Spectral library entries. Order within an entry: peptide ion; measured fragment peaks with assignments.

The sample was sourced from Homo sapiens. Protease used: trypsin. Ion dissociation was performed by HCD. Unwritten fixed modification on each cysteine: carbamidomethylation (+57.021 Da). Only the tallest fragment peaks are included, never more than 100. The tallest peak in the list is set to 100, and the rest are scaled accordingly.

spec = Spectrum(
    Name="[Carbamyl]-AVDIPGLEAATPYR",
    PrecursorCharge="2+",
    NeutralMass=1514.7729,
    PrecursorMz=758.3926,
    data={1074.5558: (100, "y10"), 329.1448: (61, "b3"), 115.0505: (33, "b1"), 286.1389: 33, 299.0610: 24, 214.1184: (22, "b2"), 359.0277: 16, 678.3550: (14, "y6"), 183.1493: (12, "internal IP-CO"), 435.2363: (12, "y3"), 807.4018: (11, "y7"), 977.5045: (10, "y9"), 211.1437: (10, "internal IP"), 215.1023: (9, "internal VD"), 155.0815: (9, "internal PG"), 397.2089: (9, "internal PGLE"), 239.0939: 8, 175.1185: (8, "y1"), 415.0351: 7, 536.2803: (7, "y4"), 171.1124: (7, "internal GL"), 1105.5461: 6, 268.1654: (6, "internal IPG"), 355.0672: 6, 167.0552: 6, 607.3168: (6, "y5"), 201.1233: 6, 537.7808: (5, "y10++"), 225.0423: 5, 143.1179: (5, "internal GL-CO"), 1302.6444: 5, 418.2080: (4, "y3-NH3"), 344.9749: 4, 958.4720: 4, 539.2783: (4, "b5"), 1030.5161: 4, 978.4952: 4, 1057.5259: (4, "y10-NH3"), 468.2453: (4, "internal PGLEA"), 129.1021: 4, 429.0853: 4, 442.2278: (4, "b4"), 186.1238: (4, "a2"), 1056.5232: 3, 147.1128: 3, 622.3168: 3, 120.0813: 3, 625.3162: 2, 149.0445: 2, 920.4766: (2, "y8"), 789.3774: (2, "y7-H2O"), 136.0755: (2, "imm. Y"), 462.2528: 2, 1187.6270: (1, "y11"), 261.1234: (1, "internal PY"), 385.2074: (1, "internal LEAA"), 258.1453: 1, 285.0087: 1, 369.2137: 1, 221.0847: 1, 379.1966: 1, 414.2322: (1, "a4"), 240.1692: 1, 469.2423: 1, 187.1075: (1, "internal VD-CO"), 408.1853: 1, 874.9246: 1, 503.1735: 1, 338.0461: 1, 519.2533: (1, "y4-NH3")}
)
Confidence: 99%

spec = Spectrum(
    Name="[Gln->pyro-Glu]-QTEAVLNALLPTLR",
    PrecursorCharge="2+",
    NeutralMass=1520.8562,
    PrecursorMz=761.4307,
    data={413.1665: (100, "b4"), 486.3036: (77, "y4"), 1010.6354: (66, "y9"), 342.1290: (47, "b3"), 897.5490: (47, "y8"), 810.3961: (44, "b8"), 512.2358: (39, "b5"), 712.4728: (30, "y6"), 599.3891: (28, "y5"), 783.5103: (25, "y7"), 324.1178: (12, "b3-H2O"), 201.0870: (12, "internal EA"), 1109.7019: (10, "y10"), 625.3213: (10, "b6"), 484.2397: (9, "a5"), 469.2766: (8, "y4-NH3"), 175.1190: (6, "y1"), 880.5243: (5, "y8-NH3"), 395.1561: (4, "b4-H2O"), 299.1710: (4, "internal LNA"), 993.6135: (4, "y9-NH3"), 494.2282: (4, "b5-H2O"), 1107.1282: 3, 213.0865: (3, "b2"), 468.2912: (3, "y4-H2O"), 1324.1992: 3, 143.1176: 3, 938.1017: 3, 847.9460: 3, 367.1575: 3, 387.5726: 2, 292.3298: 2, 288.0197: 2, 282.0039: 2, 120.0812: 2, 193.7580: 2, 185.4531: 2, 168.9341: 2, 137.5819: 2, 147.4416: 1, 132.1272: 1, 117.1620: 1}
)
Confidence: 90%